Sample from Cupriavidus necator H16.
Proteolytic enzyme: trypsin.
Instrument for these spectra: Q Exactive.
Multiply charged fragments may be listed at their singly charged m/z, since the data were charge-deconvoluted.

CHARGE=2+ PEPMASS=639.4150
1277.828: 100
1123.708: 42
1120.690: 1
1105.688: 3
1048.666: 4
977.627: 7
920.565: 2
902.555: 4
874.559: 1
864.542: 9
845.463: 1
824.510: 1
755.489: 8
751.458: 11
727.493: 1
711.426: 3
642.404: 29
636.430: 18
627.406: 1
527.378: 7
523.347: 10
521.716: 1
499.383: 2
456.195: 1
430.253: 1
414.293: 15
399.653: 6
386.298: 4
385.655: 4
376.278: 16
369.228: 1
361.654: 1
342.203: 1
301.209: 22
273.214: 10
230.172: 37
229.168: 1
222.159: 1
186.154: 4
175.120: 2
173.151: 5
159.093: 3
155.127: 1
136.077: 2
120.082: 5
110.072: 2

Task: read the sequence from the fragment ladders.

A neutral mass of 1276.815 Da follows from the precursor at m/z 639.4150 with charge 2+.

We read the y series from the C-terminus, starting from water plus a proton (19.018):
y1 376.278: +357.260 = K(+229.16)
y2 523.347: +147.069 = F
y3 636.430: +113.083 = L/I
y4 751.458: +115.028 = D
y5 864.542: +113.084 = L/I
y6 977.627: +113.085 = L/I
What is left from the last y ion to MH+: 300.20 = A with the terminal +229.16

The b ladder begins at 1.007 (a proton) and is read from the N-terminus:
b1 301.209: +300.202 = A with the terminal +229.16
b2 414.293: +113.084 = L/I
b3 527.378: +113.085 = L/I
b4 642.404: +115.026 = D
b5 755.489: +113.085 = L/I
b6 902.555: +147.066 = F
From the last b ion to the whole peptide (MH+ - H2O): 357.26 = K(+229.16)

The peptide assignment is [TMT6plex]-ALLDLFK[TMT6plex], for which the calculated mass is 1276.816 Da. The mass differences alone cannot distinguish L from I.

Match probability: 99%
Explained peaks:
y1 376.278
y2 523.347
y3 636.430
y4 751.458
y5 864.542
y6 977.627
b1 301.209
b2 414.293
b3 527.378
b4 642.404
b5 755.489
b6 902.555
a1 273.214
a2 386.298
a3 499.383
a5 727.493
a6 874.559
p 1277.828
int. LLD 342.203
F immonium 120.082
cleaved tag 230.172